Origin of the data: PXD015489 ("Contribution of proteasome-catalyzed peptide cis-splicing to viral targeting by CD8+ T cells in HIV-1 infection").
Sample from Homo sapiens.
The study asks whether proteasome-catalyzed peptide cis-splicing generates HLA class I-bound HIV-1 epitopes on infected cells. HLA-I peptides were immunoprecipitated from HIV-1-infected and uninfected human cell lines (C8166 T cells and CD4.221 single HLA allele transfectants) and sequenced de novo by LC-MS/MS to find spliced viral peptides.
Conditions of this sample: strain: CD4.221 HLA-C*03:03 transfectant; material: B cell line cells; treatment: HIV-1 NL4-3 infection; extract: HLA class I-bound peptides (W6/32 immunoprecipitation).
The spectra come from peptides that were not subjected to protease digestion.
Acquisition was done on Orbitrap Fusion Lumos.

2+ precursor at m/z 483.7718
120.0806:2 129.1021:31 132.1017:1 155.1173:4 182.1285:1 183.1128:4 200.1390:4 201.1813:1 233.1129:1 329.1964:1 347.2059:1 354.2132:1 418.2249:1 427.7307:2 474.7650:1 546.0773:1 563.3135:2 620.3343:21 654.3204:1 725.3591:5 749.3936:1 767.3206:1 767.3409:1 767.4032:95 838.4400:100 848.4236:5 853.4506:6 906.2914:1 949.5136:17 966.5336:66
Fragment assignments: 132.1017 y1 +L, 563.3135 y5, 620.3343 y6 +G, 767.4032 y7 +F, 838.4400 y8 +A, 200.1390 b2 +KA, 347.2059 b3 +F, 418.2249 b8(2+), 749.3936 y7-H2O, 182.1285 b2-H2O, 183.1128 b2-NH3, 329.1964 b3-H2O, 474.7650 prec-H2O(2+), 966.5336 prec, 120.0806 immonium F
Peptide candidates:
* KAFGTRSSL: 0.99
Modifications: none
Molecular formula: C42H71N13O13
Calculated mass: 965.5294 Da
Precursor error: -0.4 ppm
Explained intensity: 79%
Cleavages seen: 5 of 8
Source protein: Zinc finger protein 557 (ZNF557, Q8N988)
Organism: Homo sapiens
Neutral mass: 965.529 Da